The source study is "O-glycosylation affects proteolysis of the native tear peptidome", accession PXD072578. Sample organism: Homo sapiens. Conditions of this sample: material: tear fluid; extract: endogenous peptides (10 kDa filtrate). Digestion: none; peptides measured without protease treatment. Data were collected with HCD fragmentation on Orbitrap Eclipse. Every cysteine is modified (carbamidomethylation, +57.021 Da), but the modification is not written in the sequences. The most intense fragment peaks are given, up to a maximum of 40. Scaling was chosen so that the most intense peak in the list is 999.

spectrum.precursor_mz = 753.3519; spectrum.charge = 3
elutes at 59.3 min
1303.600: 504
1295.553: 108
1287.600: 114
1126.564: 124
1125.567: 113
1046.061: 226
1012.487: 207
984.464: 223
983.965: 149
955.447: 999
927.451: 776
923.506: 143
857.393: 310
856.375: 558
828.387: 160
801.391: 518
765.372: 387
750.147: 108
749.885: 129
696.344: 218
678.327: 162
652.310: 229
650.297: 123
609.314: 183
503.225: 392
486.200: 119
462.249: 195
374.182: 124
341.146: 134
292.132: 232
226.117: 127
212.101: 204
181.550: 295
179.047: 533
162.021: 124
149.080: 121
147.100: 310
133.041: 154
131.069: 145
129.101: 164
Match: RFFSASCVPGADKGQFPNLC (prob. 90%)
PTMs: only the fixed ones; Formula: C99H148N28O29S2; Calculated mass: 2257.0408 Da; Precursor error: -3.1 ppm; Source protein: Lactotransferrin (LTF, P02788); Location: 170-189; Organism: Homo sapiens; Neutral mass: 2257.034 Da
Annotation: b8+ (955.45), a8+ (927.45), b7+ (856.38), y1+ (179.05), y12+ (1303.60), y4+ (503.23), y2+ (292.13), y12++ (652.31), b18++ iso1 (984.46), b6+ (696.34), int(PN) (212.10), b5+ (609.31), b6-H2O+ (678.33), Imm-C(cam) (133.04), b18++ (983.97), int(PGAD) (341.15), int(PGA) (226.12), y5+ (650.30), y4-NH3+ (486.20)